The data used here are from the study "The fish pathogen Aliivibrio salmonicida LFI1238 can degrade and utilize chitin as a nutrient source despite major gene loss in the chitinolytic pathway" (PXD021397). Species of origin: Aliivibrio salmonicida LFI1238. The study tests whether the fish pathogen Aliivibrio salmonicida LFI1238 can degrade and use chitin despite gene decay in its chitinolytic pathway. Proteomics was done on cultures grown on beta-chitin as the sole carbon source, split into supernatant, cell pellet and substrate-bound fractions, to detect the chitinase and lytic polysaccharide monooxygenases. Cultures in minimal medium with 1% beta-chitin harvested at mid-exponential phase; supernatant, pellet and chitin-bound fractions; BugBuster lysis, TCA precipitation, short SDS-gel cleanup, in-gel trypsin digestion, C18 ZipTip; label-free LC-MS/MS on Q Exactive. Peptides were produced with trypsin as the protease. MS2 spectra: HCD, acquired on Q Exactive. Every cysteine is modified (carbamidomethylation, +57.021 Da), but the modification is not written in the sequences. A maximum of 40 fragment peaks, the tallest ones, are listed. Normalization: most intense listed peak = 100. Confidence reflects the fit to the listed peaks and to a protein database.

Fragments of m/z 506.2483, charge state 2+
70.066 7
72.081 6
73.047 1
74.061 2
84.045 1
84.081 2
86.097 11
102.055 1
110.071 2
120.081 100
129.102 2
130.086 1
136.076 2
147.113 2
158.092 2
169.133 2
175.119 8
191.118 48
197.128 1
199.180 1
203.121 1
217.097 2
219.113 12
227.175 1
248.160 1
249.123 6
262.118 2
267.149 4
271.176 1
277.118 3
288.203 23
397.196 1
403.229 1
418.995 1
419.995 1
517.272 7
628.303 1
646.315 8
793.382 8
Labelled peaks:
| m/z | ion |
|---|---|
| 175.119 | y1 +R |
| 288.203 | y2 +L |
| 403.229 | y3 +D |
| 517.272 | y4 +N |
| 646.315 | y5 +E |
| 793.382 | y6 +F |
| 397.196 | y6²⁺ |
| 219.113 | b2 +AF |
| 158.092 | y1-NH3 |
| 271.176 | y2-NH3 |
| 628.303 | y5-H2O |
| 191.118 | a2 |
| 249.123 | FE-CO internal |
| 277.118 | FE internal |
| 84.045 | immonium E-H2O |
| 86.097 | immonium L/I |
| 102.055 | immonium E |
| 120.081 | immonium F |
Top candidate: AFFENDLR (confidence 0.99)
Precursor mass error: -0.1 ppm; Explained intensity: 85%; Bonds covered: 6 of 7; Organism: Aliivibrio salmonicida; Measured neutral mass: 1010.482 Da; Order not fixed by the main ion series: A1-F2